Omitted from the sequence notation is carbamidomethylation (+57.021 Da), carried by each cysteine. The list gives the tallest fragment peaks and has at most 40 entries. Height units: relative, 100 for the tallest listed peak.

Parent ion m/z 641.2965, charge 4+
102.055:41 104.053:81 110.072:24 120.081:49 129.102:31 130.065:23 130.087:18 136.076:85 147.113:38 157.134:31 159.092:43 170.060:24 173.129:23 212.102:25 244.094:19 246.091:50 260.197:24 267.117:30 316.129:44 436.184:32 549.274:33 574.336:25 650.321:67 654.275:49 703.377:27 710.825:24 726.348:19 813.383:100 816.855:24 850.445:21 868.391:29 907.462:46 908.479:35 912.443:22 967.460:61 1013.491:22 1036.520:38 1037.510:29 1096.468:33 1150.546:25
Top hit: MYSHPLHN[Deamidated]DPNLETVYTLCEK
How sure: 75%
Competing matches: MYSHPLHNDPN[Deamidated]LETVYTLCEK [25%]
Organism: Homo sapiens
Precursor neutral mass: 2561.157 Da
Annotation (first sequence):
E immonium: 102.055
M immonium: 104.053
H immonium: 110.072
y1-H2O: 129.102
y2-NH3++: 130.065
y1-NH3: 130.087
Y immonium: 136.076
y1: 147.113
internal PN: 212.102
a2: 267.117
y3: 436.184
y4: 549.274
y5: 650.321
b11++: 654.275
b12++: 710.825
y6: 813.383
b14-H2O++: 816.855
y7: 912.443
y8: 1013.491
b9: 1096.468
Likely co-fragmented peptide: MNEGFEWQLK/2 at m/z 641.30, with b2 246.091, y2 260.197, y4 574.336, y5 703.377, y6 850.445, y7 907.462, y9 1150.546

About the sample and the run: The sample is from Homo sapiens. Recorded for this sample: material: cell line. Proteins were cut into peptides with trypsin. Fragmented using HCD.